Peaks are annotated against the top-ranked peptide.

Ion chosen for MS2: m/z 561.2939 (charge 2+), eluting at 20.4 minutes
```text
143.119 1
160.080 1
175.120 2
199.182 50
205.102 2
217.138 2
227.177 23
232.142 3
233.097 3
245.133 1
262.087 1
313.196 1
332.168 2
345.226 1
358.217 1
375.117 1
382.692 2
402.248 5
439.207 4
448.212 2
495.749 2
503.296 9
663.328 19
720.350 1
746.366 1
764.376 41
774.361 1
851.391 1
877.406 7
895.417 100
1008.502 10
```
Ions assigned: y1 +R 175.120 | y2 +G 232.142 | y3 +I 345.226 | y4 +G 402.248 | y5 +T 503.296 | y6 +C[Carbamidomethyl] 663.328 | y6(2+) 332.168 | y7 +T 764.376 | y7(2+) 382.692 | y8 +M 895.417 | y8(2+) 448.212 | y9 +I 1008.502 | b2 +II 227.177 | b3 +M 358.217 | b6 +TC[Carbamidomethyl]T 720.350 | y7-18 746.366 | y8-18 877.406 | y8-18(2+) 439.207 | y9-18(2+) 495.749 | a2 199.182 | MT-28 internal 205.102 | IM-28 internal 217.138 | MT internal 233.097 | IM internal 245.133 | TC[Carbamidomethyl] internal 262.087
Candidate peptides:
1. IIMTC[Carbamidomethyl]TGIGR (confidence 0.99)
PTMs: carbamidomethylation on C5
Chemical formula: C46H84N14O14S2
Explained intensity: 98%
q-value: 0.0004
Precursor neutral mass: 1120.573 Da
Residues the ladder does not order: none

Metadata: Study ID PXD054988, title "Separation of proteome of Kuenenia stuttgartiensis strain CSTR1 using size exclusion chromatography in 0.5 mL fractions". Derived from Candidatus Kuenenia stuttgartensis. Experimental condition: run type: fraction series; strain: CSTR1; material: cell extract; extract: size exclusion fraction F18 (0.5 mL); fraction: F18. The proteins had been digested by trypsin. The instrument was Orbitrap Fusion, and the fragmentation method was HCD.